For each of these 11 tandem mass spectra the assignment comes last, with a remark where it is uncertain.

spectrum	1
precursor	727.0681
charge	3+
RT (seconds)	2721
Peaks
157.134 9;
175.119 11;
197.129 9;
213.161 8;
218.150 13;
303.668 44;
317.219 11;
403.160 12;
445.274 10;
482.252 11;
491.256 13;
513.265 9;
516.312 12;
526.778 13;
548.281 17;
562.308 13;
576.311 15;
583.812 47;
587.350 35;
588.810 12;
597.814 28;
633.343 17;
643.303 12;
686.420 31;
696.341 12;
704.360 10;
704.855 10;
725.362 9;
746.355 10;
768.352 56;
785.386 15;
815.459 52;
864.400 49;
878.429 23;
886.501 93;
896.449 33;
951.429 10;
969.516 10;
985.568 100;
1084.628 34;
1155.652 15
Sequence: no peptide assigned

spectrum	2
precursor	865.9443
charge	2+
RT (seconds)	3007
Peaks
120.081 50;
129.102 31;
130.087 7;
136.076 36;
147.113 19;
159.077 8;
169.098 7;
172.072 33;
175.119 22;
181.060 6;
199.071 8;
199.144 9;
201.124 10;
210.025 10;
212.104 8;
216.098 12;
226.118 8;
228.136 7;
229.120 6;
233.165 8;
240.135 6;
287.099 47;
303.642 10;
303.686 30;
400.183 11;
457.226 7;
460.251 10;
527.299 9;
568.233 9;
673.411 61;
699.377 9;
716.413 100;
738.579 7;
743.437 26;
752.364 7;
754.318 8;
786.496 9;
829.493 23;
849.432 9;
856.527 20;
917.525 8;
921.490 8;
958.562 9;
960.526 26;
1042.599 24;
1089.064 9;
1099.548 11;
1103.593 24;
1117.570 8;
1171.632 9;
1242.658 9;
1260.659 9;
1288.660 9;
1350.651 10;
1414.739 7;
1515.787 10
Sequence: SQTGDAEWIALVADVR
Match confidence: fairly confident
Identified fragments: y(1) 175.119, b(2)-NH3 199.071, b(2) 216.098, y(4) 460.251, y(7) 743.437, y(8) 856.527, y(9) 1042.599, y(10) 1171.632, y(13) 1414.739, y(14) 1515.787

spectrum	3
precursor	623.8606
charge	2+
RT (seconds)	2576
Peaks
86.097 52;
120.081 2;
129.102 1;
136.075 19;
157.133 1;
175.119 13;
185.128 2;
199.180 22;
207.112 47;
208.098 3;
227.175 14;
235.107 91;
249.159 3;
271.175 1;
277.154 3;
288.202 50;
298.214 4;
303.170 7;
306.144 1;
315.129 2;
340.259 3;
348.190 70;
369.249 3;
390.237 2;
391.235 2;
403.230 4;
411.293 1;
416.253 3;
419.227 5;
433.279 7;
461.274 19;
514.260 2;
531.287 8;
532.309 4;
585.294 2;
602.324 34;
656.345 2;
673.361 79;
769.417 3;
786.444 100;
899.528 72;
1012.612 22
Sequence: no peptide assigned

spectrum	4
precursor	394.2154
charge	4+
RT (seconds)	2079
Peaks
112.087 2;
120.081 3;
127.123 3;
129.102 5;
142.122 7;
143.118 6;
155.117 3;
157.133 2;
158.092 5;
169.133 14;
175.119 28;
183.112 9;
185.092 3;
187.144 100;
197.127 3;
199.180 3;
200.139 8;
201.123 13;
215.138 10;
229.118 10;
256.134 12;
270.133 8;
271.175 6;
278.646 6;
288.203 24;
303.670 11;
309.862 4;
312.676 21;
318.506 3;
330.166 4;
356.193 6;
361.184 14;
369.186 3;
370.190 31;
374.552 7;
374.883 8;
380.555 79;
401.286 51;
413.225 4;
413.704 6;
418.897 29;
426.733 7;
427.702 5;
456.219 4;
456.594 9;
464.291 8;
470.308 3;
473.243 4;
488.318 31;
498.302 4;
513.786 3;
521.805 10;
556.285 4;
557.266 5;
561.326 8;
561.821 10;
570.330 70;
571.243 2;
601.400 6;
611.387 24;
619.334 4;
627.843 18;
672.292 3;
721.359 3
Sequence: unidentified

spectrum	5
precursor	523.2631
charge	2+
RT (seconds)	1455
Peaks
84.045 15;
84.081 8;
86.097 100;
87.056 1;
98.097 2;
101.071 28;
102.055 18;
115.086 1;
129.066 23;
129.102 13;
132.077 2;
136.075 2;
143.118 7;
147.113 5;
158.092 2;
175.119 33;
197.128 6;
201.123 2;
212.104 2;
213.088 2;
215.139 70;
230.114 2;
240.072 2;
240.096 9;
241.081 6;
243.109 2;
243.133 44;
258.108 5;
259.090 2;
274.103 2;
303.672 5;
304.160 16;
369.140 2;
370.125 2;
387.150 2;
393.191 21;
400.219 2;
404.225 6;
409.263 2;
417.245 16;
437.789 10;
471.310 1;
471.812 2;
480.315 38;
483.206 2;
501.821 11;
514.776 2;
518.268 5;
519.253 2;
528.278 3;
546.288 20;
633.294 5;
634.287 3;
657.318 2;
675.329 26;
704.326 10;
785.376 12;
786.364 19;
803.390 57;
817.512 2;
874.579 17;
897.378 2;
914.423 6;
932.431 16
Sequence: no confident match
Seems to contain ions of: LEQEEIER, 2+, precursor 523.26. Ions: y(1) 175.119, b(2) 243.133, y(2) 304.160, y(3) 417.245, y(4) 546.288, y(5) 675.329, y(6) 803.390, y(7) 932.431

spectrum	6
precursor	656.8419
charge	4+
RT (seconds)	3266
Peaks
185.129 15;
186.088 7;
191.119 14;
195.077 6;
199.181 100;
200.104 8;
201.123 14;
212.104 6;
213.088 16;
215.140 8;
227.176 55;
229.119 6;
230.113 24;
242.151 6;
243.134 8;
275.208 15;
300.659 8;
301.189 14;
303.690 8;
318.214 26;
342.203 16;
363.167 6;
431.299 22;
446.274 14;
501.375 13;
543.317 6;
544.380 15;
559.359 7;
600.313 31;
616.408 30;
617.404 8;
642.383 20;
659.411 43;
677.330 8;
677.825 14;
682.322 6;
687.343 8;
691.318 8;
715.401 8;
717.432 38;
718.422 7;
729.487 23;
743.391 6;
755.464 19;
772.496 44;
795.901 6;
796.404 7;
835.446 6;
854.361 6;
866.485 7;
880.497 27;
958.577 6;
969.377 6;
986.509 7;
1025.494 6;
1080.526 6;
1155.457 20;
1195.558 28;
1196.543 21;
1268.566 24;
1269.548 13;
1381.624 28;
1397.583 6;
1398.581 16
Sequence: unknown

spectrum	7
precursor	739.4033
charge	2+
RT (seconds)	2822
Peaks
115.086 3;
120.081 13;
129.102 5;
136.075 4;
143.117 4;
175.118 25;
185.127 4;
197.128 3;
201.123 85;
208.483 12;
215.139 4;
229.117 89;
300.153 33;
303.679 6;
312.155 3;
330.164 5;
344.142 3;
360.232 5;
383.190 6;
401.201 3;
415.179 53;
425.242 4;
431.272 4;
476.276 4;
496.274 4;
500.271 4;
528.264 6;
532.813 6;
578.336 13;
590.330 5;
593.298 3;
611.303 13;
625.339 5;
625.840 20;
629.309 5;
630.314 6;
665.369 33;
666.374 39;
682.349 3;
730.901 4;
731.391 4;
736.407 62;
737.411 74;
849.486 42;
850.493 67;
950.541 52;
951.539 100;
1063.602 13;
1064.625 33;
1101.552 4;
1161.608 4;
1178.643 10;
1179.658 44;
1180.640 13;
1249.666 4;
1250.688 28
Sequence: ALDDTLARAGYRR
Match confidence: tentative
Identified fragments: immonium Y 136.075, y(1) 175.118, b(2) 185.127, b(3) 300.153, b(4) 415.179, y(7)(2+) 425.242, b(6)-H2O 611.303, b(6) 629.309, y(9) 1063.602, y(10)-NH3 1161.608, y(10) 1178.643

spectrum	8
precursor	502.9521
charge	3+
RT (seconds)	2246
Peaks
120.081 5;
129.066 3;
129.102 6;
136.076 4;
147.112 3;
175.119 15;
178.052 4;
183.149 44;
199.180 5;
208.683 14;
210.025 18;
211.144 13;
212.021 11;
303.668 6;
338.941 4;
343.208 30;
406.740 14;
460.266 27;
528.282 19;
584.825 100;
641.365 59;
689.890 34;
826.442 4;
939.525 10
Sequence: GAPIVNEIRVDAPR
Match confidence: fairly confident
Identified fragments: b(2) 129.066, y(1) 175.119, internal PI-CO 183.149, internal PI 211.144, y(3) 343.208, y(12)(3+) 460.266, y(10)(2+) 584.825, y(11)(2+) 641.365, y(12)(2+) 689.890

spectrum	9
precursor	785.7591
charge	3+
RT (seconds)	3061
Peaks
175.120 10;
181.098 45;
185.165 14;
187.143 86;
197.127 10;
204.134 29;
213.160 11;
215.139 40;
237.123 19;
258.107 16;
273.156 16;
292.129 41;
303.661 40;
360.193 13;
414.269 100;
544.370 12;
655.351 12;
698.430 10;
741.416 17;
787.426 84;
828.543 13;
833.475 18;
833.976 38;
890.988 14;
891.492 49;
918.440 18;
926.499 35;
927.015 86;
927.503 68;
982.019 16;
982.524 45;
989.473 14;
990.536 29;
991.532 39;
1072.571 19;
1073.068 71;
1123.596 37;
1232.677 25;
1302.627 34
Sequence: no confident match

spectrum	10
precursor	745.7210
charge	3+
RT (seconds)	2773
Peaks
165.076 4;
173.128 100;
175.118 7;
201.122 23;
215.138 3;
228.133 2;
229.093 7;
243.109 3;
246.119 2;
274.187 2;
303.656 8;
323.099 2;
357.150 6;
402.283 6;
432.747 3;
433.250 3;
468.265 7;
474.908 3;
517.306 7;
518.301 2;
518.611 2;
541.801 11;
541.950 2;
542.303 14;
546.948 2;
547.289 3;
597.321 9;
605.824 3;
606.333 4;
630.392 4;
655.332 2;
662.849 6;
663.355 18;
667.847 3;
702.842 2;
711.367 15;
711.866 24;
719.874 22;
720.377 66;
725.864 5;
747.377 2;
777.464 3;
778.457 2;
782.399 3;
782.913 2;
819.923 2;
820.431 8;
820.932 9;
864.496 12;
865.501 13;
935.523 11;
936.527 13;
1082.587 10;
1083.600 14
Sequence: no confident match

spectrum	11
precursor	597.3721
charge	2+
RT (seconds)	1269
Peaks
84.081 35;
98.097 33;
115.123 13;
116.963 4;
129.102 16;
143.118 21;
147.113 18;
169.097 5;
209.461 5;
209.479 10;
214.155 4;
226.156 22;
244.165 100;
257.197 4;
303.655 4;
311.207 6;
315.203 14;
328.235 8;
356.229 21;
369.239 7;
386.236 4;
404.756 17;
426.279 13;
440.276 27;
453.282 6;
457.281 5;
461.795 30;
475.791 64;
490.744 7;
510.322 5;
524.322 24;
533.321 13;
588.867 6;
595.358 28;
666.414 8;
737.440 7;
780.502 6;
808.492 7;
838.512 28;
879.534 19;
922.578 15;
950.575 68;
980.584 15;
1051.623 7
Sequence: NVPKVAKAAPAK
Match confidence: doubtful
Competing matches: NVPKVAKAAAPK - doubtful
These differ by one swap of neighbours.
Identified fragments, taking the likeliest candidate: immonium K-NH3 84.081, y(1)-H2O 129.102, y(1) 147.113, y(3) 315.203, b(7)(2+) 369.239, y(4) 386.236, b(8)(2+) 404.756, b(9)(2+) 440.276, y(5) 457.281, b(11)(2+) 524.322, prec-NH3(2+) 588.867, b(8) 808.492, b(9) 879.534

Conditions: The sample under study is from Burkholderia sp. H5.7(2011). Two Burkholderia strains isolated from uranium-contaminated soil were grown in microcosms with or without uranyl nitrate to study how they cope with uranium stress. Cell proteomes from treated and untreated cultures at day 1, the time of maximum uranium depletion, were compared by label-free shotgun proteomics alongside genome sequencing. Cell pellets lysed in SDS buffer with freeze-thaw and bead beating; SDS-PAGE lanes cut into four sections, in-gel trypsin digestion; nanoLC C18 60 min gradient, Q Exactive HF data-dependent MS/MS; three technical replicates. Peptides were produced with trypsin as the protease.